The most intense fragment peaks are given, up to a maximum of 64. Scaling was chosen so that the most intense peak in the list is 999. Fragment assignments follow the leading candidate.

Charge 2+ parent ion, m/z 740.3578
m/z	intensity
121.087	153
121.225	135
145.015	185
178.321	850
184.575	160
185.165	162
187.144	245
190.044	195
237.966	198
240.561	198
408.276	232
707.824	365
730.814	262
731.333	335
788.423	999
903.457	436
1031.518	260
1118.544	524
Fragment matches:
ion	m/z
a2	187.144
y8	788.423
y9	903.457
y10	1031.518
y11	1118.544
Match: TLM[Oxidation]SQDPSSAIASR, probability 90%
PTMs: oxidation on M3
Chemical formula: C59H102N18O24S
Theoretical neutral mass: 1478.7035 Da
Intensity explained: 42%
Stretches of unproven order: T1-M3, P7-R14

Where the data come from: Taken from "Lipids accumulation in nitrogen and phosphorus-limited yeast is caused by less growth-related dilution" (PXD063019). Organisms in this study: Yarrowia lipolytica and Rhodotorula toruloides. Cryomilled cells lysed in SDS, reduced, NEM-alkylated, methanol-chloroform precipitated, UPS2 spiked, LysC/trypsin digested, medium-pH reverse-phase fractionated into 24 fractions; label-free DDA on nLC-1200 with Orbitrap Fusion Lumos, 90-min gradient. Experimental condition: strain: IFO0880; material: cells; method: label-free data-dependent acquisition, Orbitrap Fusion Lumos. Proteins were subjected to digestion with trypsin. Fragmentation type: HCD.